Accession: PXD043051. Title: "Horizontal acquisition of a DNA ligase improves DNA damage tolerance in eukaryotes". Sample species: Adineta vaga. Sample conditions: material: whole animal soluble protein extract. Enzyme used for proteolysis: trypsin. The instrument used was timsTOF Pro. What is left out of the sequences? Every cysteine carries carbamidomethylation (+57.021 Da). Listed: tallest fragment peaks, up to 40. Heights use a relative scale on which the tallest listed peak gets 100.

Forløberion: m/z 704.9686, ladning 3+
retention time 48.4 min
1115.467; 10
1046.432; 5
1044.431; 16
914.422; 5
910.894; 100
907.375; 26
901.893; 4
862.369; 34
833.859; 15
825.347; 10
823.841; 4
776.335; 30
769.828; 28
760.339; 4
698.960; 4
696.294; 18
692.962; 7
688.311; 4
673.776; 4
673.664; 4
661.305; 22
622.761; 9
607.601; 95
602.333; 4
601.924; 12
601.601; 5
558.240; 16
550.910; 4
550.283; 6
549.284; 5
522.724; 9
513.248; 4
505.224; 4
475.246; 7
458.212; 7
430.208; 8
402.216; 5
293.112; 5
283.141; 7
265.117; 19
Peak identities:
y3 +YHR	475.246
y5 +GE	661.305
y6 +D	776.335
y7 +M	907.375
y8 +H	1044.431
y8^2	522.724
y9 +A	1115.467
y9^2	558.240
y10^2 +E	622.761
y11^2 +F	696.294
y12^2 +F	769.828
y13^2 +Q	833.859
y14^2 +G	862.369
y15^2 +P	910.894
y15^3	607.601
b2 +YE	293.112
y3-NH3	458.212
y13-NH3^2	825.347
y15-H2O^2	901.893
a2	265.117
precursor-H2O^3	698.960
int(PGQ)	283.141
int(PGQF)	430.208
Candidate: YEPGQFFEAHMDGEYHR
Confidence: confident, 99%
PTMs: none; Formula: C95H125N25O29S; Calculated mass: 2111.8796 Da; Precursor error: +2.1 ppm; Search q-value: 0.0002; Observed mass: 2111.884 Da; Order not shown by the fragments: Y1-E2, G13-E14, Y15-R17